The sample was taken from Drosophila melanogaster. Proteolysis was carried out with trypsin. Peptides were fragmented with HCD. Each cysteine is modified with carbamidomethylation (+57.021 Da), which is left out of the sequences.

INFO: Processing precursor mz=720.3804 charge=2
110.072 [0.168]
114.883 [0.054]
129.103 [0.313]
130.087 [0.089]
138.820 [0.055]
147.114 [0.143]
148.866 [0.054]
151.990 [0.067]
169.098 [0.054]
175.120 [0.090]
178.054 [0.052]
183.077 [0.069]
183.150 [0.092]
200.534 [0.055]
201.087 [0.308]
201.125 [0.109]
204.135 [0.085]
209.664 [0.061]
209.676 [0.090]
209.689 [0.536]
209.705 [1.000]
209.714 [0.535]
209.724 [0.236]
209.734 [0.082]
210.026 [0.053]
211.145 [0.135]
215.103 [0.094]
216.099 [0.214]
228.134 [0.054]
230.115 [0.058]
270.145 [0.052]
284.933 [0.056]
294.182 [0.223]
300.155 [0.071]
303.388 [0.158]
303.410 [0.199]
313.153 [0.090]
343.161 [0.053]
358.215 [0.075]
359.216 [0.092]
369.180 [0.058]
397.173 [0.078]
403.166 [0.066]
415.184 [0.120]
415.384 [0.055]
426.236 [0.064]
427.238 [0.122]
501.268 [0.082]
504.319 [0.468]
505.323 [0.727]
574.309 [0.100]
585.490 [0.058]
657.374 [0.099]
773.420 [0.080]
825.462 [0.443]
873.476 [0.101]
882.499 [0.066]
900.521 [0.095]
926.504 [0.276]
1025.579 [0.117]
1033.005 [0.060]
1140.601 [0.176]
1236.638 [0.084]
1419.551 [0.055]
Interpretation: EAVDVTPVRGPDGK - secure, 99%
Chemical formula: C61H102N18O22; Theoretical neutral mass: 1438.7416 Da; Error: +3.2 ppm; Organism: Drosophila melanogaster; Termini: one end was not made by the enzyme; Order not fixed by the main ion series: E1-A2, P7-D12
Peak assignments:
ion	m/z
y8	825.46
y1-H2O	129.10
b2	201.09
y9	926.50
y11	1140.60
y1	147.11
b4	415.18
y10	1025.58
y1-NH3	130.09
y2	204.14
b12	1236.64
b4-H2O	397.17
b3	300.16
b2-H2O	183.08